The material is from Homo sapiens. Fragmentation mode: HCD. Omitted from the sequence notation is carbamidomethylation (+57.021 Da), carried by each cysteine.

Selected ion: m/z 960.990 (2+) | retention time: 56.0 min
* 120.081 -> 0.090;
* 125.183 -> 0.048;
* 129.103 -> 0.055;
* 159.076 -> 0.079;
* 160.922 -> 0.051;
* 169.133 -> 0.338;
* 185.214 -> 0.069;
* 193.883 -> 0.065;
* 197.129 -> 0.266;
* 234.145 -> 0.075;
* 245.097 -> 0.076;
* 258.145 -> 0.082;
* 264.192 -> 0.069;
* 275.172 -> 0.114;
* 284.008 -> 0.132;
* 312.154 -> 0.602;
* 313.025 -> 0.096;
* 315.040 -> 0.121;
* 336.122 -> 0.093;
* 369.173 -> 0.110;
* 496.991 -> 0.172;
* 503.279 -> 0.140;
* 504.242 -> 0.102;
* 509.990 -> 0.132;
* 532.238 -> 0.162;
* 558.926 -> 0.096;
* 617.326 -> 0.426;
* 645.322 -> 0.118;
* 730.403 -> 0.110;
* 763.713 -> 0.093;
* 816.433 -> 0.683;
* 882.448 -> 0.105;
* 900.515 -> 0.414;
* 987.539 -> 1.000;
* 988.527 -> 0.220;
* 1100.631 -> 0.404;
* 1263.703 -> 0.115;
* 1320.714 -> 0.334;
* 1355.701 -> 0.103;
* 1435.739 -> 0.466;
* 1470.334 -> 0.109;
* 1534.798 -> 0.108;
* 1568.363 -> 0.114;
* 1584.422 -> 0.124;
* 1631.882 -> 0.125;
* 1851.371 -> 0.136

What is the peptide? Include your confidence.
SAMPVDGYISGLLNDIQK
Match probability: 99%

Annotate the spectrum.
y(1)-H2O (129.10), b(2) (159.08), internal PV-CO (169.13), internal PV (197.13), y(2)-NH3 (258.15), y(2) (275.17), internal PVD (312.15), y(4) (503.28), internal PVDGY (532.24), y(5) (617.33), internal PVDGYI (645.32), y(6) (730.40), y(15) 2+ (816.43), y(8) (900.52), y(9) (987.54), y(10) (1100.63), y(11) (1263.70), y(12) (1320.71), y(13) (1435.74), y(14) (1534.80), y(15) (1631.88)

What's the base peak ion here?
You are looking at y(9) at m/z 987.539, which corresponds to the last 9 residues (SGLLNDIQK), charge 1+.

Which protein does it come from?
Serine/threonine-protein kinase PAK 6 (PAK6, Q9NQU5), residues 74 to 91.

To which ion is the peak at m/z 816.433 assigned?
Peak at m/z 816.433, assigned y(15) 2+: the last 15 residues (PVDGYISGLLNDIQK), charge 2+.

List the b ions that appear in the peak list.
b2.